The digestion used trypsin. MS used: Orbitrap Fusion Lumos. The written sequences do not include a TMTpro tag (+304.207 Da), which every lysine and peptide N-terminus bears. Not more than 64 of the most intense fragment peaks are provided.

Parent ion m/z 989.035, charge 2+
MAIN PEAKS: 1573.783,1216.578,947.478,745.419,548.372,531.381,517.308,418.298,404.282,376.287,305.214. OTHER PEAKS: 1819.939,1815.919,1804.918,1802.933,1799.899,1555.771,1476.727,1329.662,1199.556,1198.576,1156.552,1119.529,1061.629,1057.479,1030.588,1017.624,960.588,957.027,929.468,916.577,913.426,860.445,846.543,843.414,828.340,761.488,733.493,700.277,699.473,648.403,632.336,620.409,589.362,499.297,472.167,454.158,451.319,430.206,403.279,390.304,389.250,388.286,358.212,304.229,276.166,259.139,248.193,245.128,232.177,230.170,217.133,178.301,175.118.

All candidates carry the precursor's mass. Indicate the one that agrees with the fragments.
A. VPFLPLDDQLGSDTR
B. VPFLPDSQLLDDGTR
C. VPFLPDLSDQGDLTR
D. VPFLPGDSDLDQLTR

VPFLPGDSDLDQLTR (D).

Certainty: confident
Assignments: 404.282 [b1], 1573.783 [y14], 376.287 [a1], 517.308 [y4], 947.478 [y8], 1216.578 [y11], 305.214 [tag ion], 745.419 [y6], 648.403 [b3], 245.128 [int. PF], 761.488 [b4], 175.118 [y1], 1329.662 [y12], 217.133 [int. PF-CO], 1119.529 [y10], 620.409 [a3], 472.167 [int. PGDSD], 1476.727 [y13], 499.297 [y4-H2O], 358.212 [int. PFL], 1555.771 [y14-H2O], 860.445 [y7], 389.250 [y3], 1199.556 [y11-NH3], 259.139 [y2-NH3], 1198.576 [y11-H2O], 733.493 [a4], 929.468 [y8-H2O], 843.414 [y7-NH3], 276.166 [y2], 1030.588 [b7], 1802.933 [b14], 632.336 [y5]